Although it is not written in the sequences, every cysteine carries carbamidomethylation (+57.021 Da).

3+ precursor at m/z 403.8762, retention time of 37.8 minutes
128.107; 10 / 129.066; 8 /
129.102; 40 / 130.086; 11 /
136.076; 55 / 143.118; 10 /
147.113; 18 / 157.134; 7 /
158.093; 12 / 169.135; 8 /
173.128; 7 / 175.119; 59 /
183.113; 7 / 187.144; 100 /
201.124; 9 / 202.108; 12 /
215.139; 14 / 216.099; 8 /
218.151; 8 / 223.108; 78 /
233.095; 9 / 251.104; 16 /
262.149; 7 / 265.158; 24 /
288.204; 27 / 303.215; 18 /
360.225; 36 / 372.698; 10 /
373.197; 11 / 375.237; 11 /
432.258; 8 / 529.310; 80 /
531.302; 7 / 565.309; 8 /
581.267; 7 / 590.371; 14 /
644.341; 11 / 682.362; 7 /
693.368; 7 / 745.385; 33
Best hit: TLSYTDPEKR (very strong)
PTMs: none
Calculated monoisotopic mass: 1208.6037 Da
Precursor error: +2.5 ppm
Share of listed intensity explained: 65%
Cleavages seen: 7 of 9
Protein: Salivary secreted peptide (A0A8R2APW2)
Precursor neutral mass: 1208.607 Da
Peaks accounted for: [(136.08, "imm(Y)"), (158.09, "y_1-17"), (173.13, "internal LS-28"), (175.12, "y_1"), (183.11, "internal LS-18"), (187.14, "a_2"), (201.12, "internal LS"), (215.14, "b_2"), (223.11, "internal SY-28"), (251.10, "internal SY"), (265.16, "y_4^2"), (303.22, "y_2"), (373.20, "y_6^2"), (432.26, "y_3"), (529.31, "y_4"), (644.34, "y_5"), (745.39, "y_6")]

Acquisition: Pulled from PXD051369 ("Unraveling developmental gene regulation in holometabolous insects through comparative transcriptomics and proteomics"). The biological source of the sample is Bombyx mori. Recorded for this sample: material: whole animal; time: egg, freshly laid (white); stage: egg. Protease for the digest: trypsin. Spectra were acquired by HCD fragmentation; the instrument was Orbitrap Exploris 480.